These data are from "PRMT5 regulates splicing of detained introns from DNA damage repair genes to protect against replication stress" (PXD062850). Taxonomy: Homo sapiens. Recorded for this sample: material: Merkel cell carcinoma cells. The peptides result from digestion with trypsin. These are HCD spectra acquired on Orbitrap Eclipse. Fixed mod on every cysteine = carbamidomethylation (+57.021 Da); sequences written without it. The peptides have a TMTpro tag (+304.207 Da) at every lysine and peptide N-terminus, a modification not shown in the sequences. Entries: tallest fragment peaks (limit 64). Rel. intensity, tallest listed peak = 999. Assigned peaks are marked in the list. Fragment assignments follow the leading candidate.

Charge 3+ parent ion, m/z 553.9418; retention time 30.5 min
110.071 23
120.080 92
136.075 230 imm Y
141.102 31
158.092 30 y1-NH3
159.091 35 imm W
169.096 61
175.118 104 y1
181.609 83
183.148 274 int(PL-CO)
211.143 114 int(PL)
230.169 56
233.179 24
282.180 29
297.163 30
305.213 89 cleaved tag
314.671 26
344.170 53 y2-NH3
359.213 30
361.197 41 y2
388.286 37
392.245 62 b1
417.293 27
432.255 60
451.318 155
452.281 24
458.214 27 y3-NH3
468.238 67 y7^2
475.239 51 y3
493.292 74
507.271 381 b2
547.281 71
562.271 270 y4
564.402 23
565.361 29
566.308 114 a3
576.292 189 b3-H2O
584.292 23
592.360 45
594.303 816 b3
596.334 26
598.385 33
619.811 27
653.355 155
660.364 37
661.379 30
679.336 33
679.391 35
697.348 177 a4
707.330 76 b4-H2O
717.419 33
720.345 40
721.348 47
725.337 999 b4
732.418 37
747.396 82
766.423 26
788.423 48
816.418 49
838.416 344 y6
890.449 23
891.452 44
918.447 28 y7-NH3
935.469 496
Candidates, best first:
1) SDSMPLYSNWR - 0.99
Formula: C67[13C]7H111N17[15N]2O22S
Mass error: -0.7 ppm
Bond coverage: 9 of 10
Source protein: Protein furry homolog-like (FRYL, O94915)
Protein positions: 1545-1555
Residues whose order the peaks leave open: L6-Y7